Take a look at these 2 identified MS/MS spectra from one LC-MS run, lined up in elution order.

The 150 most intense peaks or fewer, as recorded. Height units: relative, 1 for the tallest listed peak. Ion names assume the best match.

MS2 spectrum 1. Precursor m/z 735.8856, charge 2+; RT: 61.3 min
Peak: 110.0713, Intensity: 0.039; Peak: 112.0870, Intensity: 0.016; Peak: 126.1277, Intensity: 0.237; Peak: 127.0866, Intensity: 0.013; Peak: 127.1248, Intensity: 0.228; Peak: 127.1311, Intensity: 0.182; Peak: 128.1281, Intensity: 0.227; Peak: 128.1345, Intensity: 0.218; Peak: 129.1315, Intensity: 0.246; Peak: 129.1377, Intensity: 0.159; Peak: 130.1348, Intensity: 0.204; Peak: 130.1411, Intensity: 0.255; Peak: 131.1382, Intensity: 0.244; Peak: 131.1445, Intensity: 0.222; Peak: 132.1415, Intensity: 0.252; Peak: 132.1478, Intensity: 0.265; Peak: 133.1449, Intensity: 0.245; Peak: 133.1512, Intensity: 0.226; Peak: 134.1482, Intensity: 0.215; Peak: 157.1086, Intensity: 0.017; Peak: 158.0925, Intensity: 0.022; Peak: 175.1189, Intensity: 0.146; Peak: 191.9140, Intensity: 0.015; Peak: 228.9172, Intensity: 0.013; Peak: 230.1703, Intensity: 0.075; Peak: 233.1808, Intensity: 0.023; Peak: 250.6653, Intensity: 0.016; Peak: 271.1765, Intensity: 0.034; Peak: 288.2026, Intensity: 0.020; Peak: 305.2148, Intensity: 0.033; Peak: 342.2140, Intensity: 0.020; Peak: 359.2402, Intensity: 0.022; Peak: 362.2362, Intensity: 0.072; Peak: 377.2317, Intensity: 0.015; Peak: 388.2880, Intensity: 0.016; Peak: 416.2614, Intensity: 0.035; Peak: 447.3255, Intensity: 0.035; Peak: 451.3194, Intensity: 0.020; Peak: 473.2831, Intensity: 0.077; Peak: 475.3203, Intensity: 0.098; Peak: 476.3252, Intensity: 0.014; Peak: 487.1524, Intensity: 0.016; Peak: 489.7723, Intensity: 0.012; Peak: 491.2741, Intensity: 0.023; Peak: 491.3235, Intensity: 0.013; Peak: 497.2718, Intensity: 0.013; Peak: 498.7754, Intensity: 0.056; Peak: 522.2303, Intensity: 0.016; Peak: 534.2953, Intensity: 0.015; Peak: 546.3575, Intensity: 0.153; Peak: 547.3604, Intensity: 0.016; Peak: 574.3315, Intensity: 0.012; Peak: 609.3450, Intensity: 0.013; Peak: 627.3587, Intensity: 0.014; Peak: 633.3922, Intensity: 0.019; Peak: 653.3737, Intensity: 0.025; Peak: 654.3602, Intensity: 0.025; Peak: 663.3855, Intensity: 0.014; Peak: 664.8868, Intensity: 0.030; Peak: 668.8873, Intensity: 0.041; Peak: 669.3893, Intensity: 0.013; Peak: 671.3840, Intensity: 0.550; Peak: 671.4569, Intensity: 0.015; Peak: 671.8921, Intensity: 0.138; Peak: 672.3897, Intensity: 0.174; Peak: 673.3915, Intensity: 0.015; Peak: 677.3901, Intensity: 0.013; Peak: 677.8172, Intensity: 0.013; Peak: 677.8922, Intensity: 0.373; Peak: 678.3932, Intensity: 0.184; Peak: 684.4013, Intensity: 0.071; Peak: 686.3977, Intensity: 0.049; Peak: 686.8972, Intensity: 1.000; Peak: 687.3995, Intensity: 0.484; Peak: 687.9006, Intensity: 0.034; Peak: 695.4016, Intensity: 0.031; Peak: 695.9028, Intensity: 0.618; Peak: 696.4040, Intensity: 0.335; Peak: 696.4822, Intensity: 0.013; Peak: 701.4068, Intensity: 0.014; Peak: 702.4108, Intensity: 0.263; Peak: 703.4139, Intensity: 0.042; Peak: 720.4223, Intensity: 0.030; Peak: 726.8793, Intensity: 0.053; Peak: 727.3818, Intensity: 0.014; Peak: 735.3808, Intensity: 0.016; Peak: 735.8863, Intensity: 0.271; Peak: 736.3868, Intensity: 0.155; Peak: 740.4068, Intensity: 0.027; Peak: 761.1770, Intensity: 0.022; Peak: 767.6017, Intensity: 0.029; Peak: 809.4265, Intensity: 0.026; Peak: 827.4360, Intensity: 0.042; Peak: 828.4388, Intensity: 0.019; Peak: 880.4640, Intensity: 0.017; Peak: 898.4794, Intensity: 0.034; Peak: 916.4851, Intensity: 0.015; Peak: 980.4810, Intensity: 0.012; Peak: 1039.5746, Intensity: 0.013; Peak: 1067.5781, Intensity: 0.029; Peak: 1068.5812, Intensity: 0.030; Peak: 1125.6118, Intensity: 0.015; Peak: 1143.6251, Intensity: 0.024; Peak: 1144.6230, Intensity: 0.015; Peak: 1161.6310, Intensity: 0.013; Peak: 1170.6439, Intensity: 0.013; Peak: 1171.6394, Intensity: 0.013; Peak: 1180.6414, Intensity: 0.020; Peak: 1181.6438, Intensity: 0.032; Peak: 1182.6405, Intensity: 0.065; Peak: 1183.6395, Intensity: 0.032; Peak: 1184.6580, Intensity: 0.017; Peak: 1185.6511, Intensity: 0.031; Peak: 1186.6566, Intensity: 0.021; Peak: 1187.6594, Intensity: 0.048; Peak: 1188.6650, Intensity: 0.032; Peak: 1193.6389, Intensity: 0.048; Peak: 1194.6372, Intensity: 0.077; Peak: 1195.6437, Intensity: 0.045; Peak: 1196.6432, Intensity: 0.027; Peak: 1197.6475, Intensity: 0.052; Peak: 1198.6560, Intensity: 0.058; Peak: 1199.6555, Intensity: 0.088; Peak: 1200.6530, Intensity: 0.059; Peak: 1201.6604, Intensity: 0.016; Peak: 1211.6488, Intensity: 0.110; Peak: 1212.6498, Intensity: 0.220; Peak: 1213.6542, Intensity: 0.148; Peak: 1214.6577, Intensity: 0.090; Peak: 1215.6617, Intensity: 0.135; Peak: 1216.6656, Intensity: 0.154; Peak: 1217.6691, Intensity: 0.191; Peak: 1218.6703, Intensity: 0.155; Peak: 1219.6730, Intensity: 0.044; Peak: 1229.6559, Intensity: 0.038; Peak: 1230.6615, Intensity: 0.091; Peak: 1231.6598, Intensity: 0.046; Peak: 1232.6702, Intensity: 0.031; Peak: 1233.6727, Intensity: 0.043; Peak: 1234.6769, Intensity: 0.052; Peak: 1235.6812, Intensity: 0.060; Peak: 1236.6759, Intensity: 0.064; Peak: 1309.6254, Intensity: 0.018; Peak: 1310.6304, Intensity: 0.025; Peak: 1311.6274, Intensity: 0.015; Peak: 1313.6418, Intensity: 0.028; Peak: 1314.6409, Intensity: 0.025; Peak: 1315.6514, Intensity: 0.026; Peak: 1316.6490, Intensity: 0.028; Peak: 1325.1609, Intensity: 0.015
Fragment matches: 112.0870: immonium R-NH3, 126.1277: reporter ion, 127.1248: reporter ion, 127.1311: reporter ion, 128.1281: reporter ion, 128.1345: reporter ion, 129.1315: reporter ion, 129.1377: reporter ion, 130.1348: reporter ion, 130.1411: reporter ion, 131.1382: reporter ion, 131.1445: reporter ion, 132.1415: reporter ion, 132.1478: reporter ion, 133.1449: reporter ion, 133.1512: reporter ion, 134.1482: reporter ion, 157.1086: y1-H2O, 158.0925: y1-NH3, 175.1189: y1, 271.1765: y2-NH3, 288.2026: y2, 305.2148: whole tag, 342.2140: y3-NH3, 359.2402: y3, 362.2362: b1, 416.2614: y4, 447.3255: a2, 473.2831: y5, 475.3203: b2, 476.3252: b2 iso1, 497.2718: int PTGGAL, 546.3575: b3, 547.3604: b3 iso1, 574.3315: y6, 633.3922: b4, 653.3737: y7-H2O, 654.3602: y7-NH3, 671.3840: y7, 672.3897: y7 iso1, 673.3915: y7 iso2, 686.8972: precursor-H3PO4++, 687.3995: precursor-H3PO4++ iso1, 687.9006: precursor-H3PO4++ iso2, 702.4108: b5-H3PO4, 703.4139: b5-H3PO4 iso1, 726.8793: precursor-H2O++, 727.3818: precursor-H2O++ iso1, 735.8863: precursor++, 736.3868: precursor++ iso1, 740.4068: y8-H3PO4, 827.4360: y9-H3PO4, 828.4388: y9-H3PO4 iso1, 898.4794: y10-H3PO4, 980.4810: b7-H2O
Suggested sequence: [+304.2071]-GLASS[+79.9663]PTGGALR (confidence 98%)
Mods: a TMTpro tag on the N-terminus and phosphorylation on S5; Monoisotopic mass: 1469.7564 Da; Share of listed intensity explained: 59%; Protein: Proline-rich transmembrane protein 3 (Prrt3, Q6PE13)

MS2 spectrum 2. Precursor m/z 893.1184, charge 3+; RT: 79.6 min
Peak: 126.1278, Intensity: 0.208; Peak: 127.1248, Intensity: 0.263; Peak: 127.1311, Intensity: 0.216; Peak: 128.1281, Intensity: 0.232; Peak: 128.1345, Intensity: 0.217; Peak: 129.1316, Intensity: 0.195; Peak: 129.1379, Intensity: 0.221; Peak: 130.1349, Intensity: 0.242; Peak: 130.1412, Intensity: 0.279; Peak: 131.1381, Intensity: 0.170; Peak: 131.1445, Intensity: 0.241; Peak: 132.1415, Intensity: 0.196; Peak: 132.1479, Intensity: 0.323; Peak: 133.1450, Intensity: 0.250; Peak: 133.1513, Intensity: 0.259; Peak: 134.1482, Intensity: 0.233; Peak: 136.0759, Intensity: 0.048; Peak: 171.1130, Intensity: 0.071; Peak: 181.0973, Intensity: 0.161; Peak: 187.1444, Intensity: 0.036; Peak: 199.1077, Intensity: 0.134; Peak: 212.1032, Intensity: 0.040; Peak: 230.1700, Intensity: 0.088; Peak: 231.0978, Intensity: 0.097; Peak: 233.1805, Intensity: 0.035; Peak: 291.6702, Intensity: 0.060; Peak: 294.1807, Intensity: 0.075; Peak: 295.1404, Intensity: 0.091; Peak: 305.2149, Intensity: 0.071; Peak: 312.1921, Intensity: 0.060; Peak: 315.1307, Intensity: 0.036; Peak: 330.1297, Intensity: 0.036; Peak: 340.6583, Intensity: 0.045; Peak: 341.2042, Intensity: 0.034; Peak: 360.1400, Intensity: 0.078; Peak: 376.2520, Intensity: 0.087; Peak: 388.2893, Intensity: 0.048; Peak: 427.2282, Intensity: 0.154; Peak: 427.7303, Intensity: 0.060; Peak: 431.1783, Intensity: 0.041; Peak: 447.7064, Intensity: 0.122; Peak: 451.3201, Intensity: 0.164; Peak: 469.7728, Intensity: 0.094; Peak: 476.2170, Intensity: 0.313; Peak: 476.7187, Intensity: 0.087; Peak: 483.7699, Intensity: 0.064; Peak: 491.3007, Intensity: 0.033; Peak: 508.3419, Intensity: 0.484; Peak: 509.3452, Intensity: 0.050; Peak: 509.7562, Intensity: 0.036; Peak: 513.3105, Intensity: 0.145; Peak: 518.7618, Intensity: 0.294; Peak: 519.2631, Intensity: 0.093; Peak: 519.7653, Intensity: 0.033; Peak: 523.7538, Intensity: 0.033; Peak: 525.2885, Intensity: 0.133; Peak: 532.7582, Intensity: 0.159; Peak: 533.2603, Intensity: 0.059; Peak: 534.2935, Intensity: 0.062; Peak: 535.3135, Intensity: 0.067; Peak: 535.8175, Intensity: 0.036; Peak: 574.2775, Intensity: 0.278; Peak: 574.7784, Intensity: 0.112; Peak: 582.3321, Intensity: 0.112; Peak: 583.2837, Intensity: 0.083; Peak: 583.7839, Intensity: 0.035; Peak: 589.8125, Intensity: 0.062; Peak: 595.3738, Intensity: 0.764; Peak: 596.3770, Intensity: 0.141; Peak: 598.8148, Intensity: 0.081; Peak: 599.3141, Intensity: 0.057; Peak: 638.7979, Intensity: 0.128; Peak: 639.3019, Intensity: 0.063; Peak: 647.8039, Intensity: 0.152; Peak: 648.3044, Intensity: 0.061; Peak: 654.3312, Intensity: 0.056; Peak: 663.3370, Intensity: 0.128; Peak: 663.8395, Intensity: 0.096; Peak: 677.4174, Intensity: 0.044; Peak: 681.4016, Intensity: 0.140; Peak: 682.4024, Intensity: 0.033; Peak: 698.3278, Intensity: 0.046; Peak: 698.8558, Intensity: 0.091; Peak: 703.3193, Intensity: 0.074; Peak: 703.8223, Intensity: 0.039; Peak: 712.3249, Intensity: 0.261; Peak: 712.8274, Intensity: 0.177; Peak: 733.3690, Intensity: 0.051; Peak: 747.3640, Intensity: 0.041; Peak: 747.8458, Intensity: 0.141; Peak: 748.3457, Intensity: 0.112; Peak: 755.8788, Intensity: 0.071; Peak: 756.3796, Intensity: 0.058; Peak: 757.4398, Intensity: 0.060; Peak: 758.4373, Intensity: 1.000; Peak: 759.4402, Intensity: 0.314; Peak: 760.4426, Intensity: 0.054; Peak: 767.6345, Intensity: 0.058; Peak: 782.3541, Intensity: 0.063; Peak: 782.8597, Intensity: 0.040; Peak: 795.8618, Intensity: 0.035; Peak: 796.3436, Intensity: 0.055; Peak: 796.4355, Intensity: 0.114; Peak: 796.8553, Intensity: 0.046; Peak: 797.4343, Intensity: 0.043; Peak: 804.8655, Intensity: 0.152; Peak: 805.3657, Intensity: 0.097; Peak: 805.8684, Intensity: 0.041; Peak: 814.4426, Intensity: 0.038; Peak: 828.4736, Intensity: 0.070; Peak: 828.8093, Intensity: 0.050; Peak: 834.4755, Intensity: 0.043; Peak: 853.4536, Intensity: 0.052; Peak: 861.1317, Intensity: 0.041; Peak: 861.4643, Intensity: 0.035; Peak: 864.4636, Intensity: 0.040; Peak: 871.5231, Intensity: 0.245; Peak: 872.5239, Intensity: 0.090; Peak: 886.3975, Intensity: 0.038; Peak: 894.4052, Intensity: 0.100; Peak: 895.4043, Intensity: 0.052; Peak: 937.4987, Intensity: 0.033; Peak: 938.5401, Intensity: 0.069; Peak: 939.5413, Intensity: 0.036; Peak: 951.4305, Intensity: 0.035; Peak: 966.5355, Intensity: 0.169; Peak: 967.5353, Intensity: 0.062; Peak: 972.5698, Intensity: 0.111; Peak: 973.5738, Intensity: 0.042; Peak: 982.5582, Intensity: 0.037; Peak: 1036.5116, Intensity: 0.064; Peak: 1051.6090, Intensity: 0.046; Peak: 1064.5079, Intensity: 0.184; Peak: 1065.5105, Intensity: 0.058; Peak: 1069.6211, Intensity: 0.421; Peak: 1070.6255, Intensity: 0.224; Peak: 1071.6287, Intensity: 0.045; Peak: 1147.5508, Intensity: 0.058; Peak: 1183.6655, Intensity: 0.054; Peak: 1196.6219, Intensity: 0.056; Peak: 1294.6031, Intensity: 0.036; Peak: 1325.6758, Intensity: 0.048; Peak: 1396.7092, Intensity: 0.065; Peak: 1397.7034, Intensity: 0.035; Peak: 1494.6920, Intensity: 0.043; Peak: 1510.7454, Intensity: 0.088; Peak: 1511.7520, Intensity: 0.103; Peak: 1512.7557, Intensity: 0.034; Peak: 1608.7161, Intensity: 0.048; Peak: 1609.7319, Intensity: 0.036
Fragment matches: 126.1278: reporter ion, 127.1248: reporter ion, 127.1311: reporter ion, 128.1281: reporter ion, 128.1345: reporter ion, 129.1316: reporter ion, 129.1379: reporter ion, 130.1349: reporter ion, 130.1412: reporter ion, 131.1381: reporter ion, 131.1445: reporter ion, 132.1415: reporter ion, 132.1479: reporter ion, 133.1450: reporter ion, 133.1513: reporter ion, 134.1482: reporter ion, 136.0759: immonium Y, 171.1130: int GI, 181.0973: int PT-H2O, 199.1077: int PT, 212.1032: int NP, 231.0978: int TE, 291.6702: b3-H3PO4++, 294.1807: int PTI-H2O, 305.2149: whole tag, 312.1921: int PTI, 315.1307: int EAN, 330.1297: int EEA, 340.6583: b3++, 341.2042: b4-H3PO4++, 360.1400: int TEE, 376.2520: b1, 427.2282: b6-H3PO4++, 427.7303: b6-H3PO4++ iso1, 431.1783: int TEEA, 447.7064: b5++, 451.3201: y1, 476.2170: b6++, 476.7187: b6++ iso1, 483.7699: b7-H3PO4++, 508.3419: y2, 509.3452: y2 iso1, 513.3105: b2, 523.7538: b7-H2O++, 532.7582: b7++, 533.2603: b7++ iso1, 534.2935: b8-H3PO4++, 535.3135: y7++, 535.8175: y7++ iso1, 574.2775: b8-H2O++, 574.7784: b8-H2O++ iso1, 582.3321: b3-H3PO4, 583.2837: b8++, 583.7839: b8++ iso1, 595.3738: y3, 596.3770: y3 iso1, 598.8148: b9-H3PO4++, 599.3141: b9-H3PO4++ iso1, 638.7979: b9-H2O++, 639.3019: b9-H2O++ iso1, 647.8039: b9++, 648.3044: b9++ iso1, 663.3370: b10-H3PO4++, 663.8395: b10-H3PO4++ iso1, 681.4016: b4-H3PO4, 682.4024: b4-H3PO4 iso1, 698.8558: b11-H3PO4++, 703.3193: b10-H2O++, 703.8223: b10-H2O++ iso1, 712.3249: b10++, 712.8274: b10++ iso1, 747.8458: b11++, 748.3457: b11++ iso1, 755.8788: b12-H3PO4++, 756.3796: b12-H3PO4++ iso1, 758.4373: y4, 759.4402: y4 iso1, 760.4426: y4 iso2, 795.8618: b12-H2O++, 796.4355: b5-H3PO4, 797.4343: b5-H3PO4 iso1, 804.8655: b12++, 805.3657: b12++ iso1, 805.8684: b12++ iso2, 853.4536: b6-H3PO4, 871.5231: y5, 872.5239: y5 iso1, 951.4305: b6, 966.5355: b7-H3PO4, 967.5353: b7-H3PO4 iso1, 972.5698: y6, 973.5738: y6 iso1, 1036.5116: b17-H3PO4++, 1051.6090: y7-H2O, 1064.5079: b7, 1065.5105: b7 iso1, 1069.6211: y7, 1070.6255: y7 iso1, 1071.6287: y7 iso2, 1147.5508: b8-H2O, 1183.6655: y8, 1196.6219: b9-H3PO4, 1294.6031: b9, 1325.6758: b10-H3PO4, 1396.7092: b11-H3PO4, 1397.7034: b11-H3PO4 iso1, 1494.6920: b11, 1510.7454: b12-H3PO4, 1511.7520: b12-H3PO4 iso1, 1512.7557: b12-H3PO4 iso2, 1608.7161: b12, 1609.7319: b12 iso1
Suggested sequence: [+304.2071]-AHS[+79.9663]VN[+0.9840]GITEEANPTIYSGK[+304.2071] (confidence 90%)
Mods: a TMTpro tag on the N-terminus, phosphorylation on S3, deamidation on N5 and a TMTpro tag on K19; Monoisotopic mass: 2676.3293 Da; Share of listed intensity explained: 87%; Protein: Cold shock domain-containing protein E1 (Csde1, Q91W50)

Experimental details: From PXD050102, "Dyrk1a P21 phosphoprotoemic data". This one is from Mus musculus. Recorded for this sample: material: whole brain; time: postnatal day 21; extract: phosphopeptide immunoaffinity enrichment. Digestion enzyme: trypsin. The fragmentation method was HCD, and the measurements were made on Orbitrap Fusion.